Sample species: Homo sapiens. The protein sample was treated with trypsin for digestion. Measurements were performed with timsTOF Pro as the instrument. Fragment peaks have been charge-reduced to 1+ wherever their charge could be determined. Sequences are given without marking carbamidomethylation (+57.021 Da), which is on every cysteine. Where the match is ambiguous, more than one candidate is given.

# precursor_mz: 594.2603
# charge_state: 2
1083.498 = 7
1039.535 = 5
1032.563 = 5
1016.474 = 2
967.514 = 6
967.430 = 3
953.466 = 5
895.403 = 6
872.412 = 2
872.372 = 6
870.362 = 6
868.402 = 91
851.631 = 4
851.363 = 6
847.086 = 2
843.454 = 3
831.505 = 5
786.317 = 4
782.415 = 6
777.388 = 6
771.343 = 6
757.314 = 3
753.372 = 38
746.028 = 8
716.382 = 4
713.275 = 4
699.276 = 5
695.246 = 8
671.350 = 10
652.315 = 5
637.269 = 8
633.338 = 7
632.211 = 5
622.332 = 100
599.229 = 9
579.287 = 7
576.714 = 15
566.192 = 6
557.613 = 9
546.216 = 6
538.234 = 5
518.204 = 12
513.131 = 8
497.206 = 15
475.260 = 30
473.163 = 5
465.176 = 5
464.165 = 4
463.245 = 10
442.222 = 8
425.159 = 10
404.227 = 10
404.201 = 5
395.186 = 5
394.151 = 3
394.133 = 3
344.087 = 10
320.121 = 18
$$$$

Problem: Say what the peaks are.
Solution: 320.121 [b3], 404.227 [y3], 475.260 [y4], 566.192 [b5], 622.332 [y5], 695.246 [b6-H2O], 753.372 [y6], 851.363 [y7-NH3], 868.402 [y7]

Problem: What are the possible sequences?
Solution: {"DGFDMFAQTR": 0.99}

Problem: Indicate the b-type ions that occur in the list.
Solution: b3 and b5.